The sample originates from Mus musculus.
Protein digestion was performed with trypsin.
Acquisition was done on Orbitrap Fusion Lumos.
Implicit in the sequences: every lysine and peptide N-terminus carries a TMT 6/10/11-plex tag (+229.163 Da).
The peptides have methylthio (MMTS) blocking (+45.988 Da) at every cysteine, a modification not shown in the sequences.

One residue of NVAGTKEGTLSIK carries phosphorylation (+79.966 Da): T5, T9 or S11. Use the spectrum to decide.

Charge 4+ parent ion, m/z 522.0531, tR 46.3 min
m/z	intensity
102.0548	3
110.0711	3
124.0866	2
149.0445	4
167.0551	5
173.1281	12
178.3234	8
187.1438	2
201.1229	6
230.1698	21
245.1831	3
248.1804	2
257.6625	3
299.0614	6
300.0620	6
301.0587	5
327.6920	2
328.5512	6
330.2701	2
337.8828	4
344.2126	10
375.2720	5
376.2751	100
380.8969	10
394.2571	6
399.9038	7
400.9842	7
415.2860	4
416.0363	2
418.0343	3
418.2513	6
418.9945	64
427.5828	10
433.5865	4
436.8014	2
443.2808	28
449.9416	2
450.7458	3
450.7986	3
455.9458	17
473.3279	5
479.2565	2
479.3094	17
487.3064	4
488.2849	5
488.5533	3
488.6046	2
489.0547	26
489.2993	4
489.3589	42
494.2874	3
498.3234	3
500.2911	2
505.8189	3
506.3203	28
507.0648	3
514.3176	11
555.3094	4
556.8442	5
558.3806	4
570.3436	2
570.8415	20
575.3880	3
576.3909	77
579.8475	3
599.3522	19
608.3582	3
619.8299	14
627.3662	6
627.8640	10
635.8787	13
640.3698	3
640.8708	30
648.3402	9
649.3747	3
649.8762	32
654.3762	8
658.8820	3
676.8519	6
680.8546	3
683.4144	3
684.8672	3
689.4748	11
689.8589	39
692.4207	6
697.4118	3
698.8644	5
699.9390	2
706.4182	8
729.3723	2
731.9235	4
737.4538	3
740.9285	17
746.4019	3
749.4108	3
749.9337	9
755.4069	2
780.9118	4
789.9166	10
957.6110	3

Modified at T5: NVAGT(+79.97)KEGTLSIK. Compatible with b6^2 at 555.3094, b7^2 at 619.8299 and b8^2 at 648.3402: T5. Not compatible: T9. ion(s): y3 at 576.3909, b7^2 at 619.8299 and y4 at 689.4748 | fits: T5 | does not fit: S11.

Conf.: 99%
Peak assignments: 376.2751 y1 | 576.3909 y3 | 489.3589 y2 | 689.8589 b9-H2O^2 | 649.8762 b9-H3PO4^2 | 506.3203 b6-H3PO4^2 | 443.2808 b2 | 230.1698 intact tag | 570.8415 b7-H3PO4^2 | 599.3522 b8-H3PO4^2 | 619.8299 b7^2 | 173.1281 int. LS-CO | 514.3176 b3 | 689.4748 y4 | 789.9166 b11-H2O^2 | 344.2126 b1 | 648.3402 b8^2 | 749.9337 b11-H3PO4^2 | 706.4182 b10-H3PO4^2 | 654.3762 b5-H3PO4 | 201.1229 int. LS | 698.8644 b9^2 | 555.3094 b6^2 | 558.3806 y3-H2O | 487.3064 int. KE | 415.2860 a2 | 245.1831 y2^2 | 102.0548 immonium E | 737.4538 y10-H3PO4^2 | 746.4019 b10-H2O^2 | 755.4069 b10^2